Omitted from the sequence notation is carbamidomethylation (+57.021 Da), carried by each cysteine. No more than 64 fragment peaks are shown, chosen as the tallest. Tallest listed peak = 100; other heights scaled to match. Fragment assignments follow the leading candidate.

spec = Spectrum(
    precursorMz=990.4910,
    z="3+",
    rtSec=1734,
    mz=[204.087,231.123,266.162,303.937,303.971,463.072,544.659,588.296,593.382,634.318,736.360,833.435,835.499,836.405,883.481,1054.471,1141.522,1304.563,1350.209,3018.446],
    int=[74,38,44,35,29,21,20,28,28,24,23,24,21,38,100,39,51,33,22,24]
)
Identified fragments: y7 (634.318), y9 (836.405), y11 (1054.471), y12 (1141.522), y13 (1304.563), b2 (266.162), b5 (593.382), b7 (835.499), b16^2 (833.435)
What it could be:
#1 KHTLIIEGATKADSAEYSAM(ox)TTGGQSSAK	0.90
Chemical formula: C124H205N35O47S; Calculated mass: 2968.4448 Da; Mass error: +2.2 ppm; Intensity explained: 42%; Backbone bonds with an ion: 8 of 28; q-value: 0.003; Organism: Mus musculus

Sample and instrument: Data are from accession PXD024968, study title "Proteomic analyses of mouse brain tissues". The sample under study is from Mus musculus. Cleavage enzyme: trypsin. Acquired on Q Exactive HF with HCD.